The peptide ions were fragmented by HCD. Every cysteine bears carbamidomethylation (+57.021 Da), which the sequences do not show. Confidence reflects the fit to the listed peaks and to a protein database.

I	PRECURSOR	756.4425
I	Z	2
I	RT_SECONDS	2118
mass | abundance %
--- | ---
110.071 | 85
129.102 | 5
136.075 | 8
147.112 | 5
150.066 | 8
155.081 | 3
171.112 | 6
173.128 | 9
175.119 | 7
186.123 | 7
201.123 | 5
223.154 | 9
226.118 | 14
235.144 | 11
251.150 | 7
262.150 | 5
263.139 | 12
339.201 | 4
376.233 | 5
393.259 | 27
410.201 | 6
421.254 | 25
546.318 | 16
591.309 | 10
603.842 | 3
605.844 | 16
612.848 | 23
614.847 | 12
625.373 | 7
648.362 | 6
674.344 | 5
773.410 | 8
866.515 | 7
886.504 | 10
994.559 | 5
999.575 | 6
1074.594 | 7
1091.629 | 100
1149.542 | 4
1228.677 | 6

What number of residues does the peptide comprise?
Length: 13 residues.

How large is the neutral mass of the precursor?
1510.870 Da, where the mass equals 2 times (m/z − 1.00728).

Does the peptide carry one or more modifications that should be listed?
No reportable modification.

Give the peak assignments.
175.119 y1 +R, 262.150 y2 +S, 625.373 y5 +HLL, 866.515 y7 +QL, 1091.629 y9 +PQ, 546.318 y9++, 1228.677 y10 +H, 614.847 y10++, 171.112 b2 +GL, 421.254 b4 +LH, 1074.594 y9-NH3, 605.844 y10-H2O++, 393.259 a4, 173.128 int LS-CO, 201.123 int LS, 223.154 int LH-CO, 226.118 int PQ, 251.150 int LH, 110.071 immonium H

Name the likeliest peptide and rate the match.
#1 GLLHPQQLHLLSR	0.99